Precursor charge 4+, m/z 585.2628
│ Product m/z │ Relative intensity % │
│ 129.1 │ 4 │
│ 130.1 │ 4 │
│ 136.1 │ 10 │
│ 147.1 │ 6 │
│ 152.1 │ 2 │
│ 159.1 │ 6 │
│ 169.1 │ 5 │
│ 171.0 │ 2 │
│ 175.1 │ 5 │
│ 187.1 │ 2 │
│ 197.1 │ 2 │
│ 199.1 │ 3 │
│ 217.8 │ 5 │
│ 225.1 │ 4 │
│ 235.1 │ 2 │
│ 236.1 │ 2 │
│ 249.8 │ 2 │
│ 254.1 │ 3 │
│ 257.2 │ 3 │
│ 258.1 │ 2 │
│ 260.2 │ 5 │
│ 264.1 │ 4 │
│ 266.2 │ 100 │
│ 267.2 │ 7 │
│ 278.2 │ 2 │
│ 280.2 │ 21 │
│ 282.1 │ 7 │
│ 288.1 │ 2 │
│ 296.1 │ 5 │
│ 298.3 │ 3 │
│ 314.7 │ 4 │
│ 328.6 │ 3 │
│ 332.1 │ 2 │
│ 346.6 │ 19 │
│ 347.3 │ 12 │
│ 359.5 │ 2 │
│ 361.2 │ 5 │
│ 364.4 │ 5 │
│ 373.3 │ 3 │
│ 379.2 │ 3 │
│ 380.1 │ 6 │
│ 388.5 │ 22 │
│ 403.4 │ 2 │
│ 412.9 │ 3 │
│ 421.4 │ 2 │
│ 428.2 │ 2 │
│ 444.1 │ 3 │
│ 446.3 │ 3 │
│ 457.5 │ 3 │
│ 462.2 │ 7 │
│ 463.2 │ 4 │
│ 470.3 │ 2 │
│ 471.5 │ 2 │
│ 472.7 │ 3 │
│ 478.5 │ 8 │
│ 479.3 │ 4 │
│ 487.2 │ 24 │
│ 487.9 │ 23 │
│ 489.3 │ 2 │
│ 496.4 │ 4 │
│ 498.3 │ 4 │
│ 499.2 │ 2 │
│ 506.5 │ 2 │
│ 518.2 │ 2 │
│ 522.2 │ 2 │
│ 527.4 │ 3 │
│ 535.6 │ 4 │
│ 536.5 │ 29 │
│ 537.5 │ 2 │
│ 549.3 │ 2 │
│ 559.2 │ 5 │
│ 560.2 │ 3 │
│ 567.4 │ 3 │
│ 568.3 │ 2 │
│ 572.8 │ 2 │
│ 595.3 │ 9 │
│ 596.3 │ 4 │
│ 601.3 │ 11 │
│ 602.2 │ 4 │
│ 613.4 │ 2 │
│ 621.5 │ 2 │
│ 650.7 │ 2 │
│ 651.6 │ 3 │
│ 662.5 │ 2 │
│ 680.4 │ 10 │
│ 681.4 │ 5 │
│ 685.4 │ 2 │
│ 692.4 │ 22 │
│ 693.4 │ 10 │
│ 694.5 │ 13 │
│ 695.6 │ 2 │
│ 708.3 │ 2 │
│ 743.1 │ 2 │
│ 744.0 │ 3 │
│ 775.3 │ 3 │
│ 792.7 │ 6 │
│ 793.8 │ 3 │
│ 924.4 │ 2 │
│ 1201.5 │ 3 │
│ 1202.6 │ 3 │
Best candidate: HSAPS[Phospho]PPVSVGS[Phospho]EEHPHSVLK - 95%
PTMs: phosphorylation on S5 and phosphorylation on S12; Elemental formula: C95H150N28O37P2; Precursor error: +1.2 ppm; Source protein: Purine-rich element-binding protein gamma (Purg, Q8R4E6); Protein's organism: Mus musculus; Neutral mass: 2337.022 Da; Residues whose order the peaks leave open: H1-S2, P4-H15, P16-H17, S18-V19
Fragment assignments: 147.1 (y1), 260.2 (y2), 446.3 (y4), 680.4 (y6), 225.1 (b2), 296.1 (b3), 572.8 (y10-H3PO4²⁺), 1201.5 (y11-H3PO4), 601.3 (y11-H3PO4²⁺), 694.5 (y13-H3PO4²⁺), 278.2 (b3-H2O), 462.2 (b5-H3PO4), 559.2 (b6-H3PO4), 280.2 (b6-H3PO4²⁺), 681.4 (y6 13C), 1202.6 (y11-H3PO4 13C)

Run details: The origin of the sample is Mus musculus. Recorded on Orbitrap Fusion Lumos. Low-resolution MS/MS; allow 0.5 m/z on fragment masses.